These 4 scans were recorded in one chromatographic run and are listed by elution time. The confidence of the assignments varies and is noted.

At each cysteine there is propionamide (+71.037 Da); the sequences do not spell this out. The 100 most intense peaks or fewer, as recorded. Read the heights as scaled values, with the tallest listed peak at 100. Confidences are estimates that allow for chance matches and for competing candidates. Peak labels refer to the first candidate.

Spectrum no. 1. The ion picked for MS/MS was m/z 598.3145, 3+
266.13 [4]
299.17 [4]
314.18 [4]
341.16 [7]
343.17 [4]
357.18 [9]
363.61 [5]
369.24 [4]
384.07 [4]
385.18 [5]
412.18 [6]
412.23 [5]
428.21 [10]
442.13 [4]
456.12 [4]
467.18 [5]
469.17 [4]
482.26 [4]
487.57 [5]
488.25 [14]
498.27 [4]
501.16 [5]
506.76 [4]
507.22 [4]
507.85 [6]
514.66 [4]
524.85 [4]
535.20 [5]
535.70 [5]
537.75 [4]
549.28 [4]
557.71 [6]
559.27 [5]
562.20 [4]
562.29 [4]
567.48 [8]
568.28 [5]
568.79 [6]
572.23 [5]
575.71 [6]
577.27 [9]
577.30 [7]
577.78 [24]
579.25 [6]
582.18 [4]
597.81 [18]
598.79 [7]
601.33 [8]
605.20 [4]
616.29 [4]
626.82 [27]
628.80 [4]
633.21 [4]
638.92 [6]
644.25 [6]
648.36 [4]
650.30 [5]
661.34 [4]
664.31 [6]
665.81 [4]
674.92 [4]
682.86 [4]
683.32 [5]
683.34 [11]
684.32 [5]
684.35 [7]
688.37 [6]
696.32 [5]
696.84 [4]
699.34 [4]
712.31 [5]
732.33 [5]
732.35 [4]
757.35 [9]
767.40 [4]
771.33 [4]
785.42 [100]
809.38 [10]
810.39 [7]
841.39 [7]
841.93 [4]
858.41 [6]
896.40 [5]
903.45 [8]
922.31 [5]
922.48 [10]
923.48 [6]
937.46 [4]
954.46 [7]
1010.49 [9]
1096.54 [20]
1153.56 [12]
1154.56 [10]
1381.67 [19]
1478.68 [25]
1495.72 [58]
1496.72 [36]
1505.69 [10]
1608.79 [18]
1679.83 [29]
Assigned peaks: -
Interpretation: unidentified

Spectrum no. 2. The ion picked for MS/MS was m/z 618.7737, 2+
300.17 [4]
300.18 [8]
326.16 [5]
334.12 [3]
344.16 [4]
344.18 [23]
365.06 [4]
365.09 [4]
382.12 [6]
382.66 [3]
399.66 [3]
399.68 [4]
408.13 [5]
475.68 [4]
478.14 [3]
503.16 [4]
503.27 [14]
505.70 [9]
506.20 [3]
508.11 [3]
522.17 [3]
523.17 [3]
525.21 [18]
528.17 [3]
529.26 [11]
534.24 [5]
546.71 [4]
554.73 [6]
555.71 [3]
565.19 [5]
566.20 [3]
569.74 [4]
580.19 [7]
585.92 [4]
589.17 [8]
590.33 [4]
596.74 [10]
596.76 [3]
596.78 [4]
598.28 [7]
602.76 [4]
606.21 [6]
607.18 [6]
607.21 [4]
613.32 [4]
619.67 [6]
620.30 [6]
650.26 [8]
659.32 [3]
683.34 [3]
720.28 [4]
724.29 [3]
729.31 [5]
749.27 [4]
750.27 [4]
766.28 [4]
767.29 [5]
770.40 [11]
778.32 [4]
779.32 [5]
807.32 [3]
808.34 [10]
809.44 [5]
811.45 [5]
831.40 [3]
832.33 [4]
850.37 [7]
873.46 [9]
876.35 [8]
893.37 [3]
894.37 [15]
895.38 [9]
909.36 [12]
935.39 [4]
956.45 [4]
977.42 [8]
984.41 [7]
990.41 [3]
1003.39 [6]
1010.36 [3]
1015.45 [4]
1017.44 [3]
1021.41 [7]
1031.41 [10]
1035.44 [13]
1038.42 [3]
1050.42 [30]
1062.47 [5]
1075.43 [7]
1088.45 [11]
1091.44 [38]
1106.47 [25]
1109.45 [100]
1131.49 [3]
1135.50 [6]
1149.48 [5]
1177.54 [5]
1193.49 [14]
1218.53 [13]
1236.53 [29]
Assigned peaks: -
Interpretation: no confident match

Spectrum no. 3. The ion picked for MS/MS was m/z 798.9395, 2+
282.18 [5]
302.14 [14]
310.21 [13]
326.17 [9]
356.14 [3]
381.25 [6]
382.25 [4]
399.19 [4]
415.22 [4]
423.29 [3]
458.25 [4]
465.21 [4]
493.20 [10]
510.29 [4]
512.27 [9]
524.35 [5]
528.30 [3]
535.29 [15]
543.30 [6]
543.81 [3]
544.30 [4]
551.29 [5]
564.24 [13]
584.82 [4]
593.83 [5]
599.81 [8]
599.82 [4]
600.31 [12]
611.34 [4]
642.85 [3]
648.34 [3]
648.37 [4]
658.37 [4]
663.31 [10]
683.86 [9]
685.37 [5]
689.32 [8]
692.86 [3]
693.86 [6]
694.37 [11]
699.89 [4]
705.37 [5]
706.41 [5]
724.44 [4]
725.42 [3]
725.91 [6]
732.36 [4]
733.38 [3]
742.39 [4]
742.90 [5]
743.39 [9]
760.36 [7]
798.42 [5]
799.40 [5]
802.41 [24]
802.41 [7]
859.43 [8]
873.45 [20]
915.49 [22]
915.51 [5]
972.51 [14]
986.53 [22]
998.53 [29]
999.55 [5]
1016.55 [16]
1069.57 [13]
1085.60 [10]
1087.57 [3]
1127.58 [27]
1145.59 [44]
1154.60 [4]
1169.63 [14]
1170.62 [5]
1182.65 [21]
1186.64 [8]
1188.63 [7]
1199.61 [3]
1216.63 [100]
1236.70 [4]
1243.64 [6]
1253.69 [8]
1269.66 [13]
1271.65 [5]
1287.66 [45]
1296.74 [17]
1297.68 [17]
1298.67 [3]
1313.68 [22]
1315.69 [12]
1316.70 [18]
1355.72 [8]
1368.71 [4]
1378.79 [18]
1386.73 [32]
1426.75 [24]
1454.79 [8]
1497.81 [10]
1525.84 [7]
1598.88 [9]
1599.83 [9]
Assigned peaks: -
Interpretation: not identified

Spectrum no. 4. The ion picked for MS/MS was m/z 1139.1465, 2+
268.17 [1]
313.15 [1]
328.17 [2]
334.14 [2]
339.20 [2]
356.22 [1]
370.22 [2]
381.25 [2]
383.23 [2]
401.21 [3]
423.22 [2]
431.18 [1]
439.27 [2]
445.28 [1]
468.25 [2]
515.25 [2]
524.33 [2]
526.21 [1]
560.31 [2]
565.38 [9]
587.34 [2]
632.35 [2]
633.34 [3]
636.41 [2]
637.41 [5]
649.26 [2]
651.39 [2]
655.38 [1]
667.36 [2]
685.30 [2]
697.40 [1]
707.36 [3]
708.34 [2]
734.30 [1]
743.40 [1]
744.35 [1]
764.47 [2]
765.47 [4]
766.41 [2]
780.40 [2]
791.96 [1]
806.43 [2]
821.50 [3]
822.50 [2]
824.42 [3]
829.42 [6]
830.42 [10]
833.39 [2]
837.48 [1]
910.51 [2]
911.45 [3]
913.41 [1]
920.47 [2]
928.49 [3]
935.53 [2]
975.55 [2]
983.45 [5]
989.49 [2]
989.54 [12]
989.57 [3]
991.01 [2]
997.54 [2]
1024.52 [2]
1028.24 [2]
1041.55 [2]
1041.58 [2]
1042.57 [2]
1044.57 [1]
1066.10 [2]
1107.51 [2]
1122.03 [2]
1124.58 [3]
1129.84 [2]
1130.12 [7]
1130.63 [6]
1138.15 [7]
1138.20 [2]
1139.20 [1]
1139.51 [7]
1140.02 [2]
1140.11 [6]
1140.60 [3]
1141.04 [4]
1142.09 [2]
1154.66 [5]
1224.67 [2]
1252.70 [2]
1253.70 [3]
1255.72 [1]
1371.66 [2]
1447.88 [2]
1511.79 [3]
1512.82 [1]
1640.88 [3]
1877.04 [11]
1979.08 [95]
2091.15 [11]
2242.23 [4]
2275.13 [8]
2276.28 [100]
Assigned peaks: -
Interpretation: not identified

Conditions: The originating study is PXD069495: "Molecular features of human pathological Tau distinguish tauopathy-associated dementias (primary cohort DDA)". The sample analysed here came from Homo sapiens. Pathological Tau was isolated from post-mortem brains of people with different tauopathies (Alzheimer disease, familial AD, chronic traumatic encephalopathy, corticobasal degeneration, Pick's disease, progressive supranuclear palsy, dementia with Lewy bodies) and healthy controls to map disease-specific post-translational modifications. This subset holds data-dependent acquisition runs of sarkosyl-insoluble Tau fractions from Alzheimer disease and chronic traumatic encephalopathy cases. Sample conditions: material: cerebral cortex; clinical group: Alzheimer disease; extract: sarkosyl-insoluble fraction. Digestion was done with trypsin. Acquired on timsTOF Pro.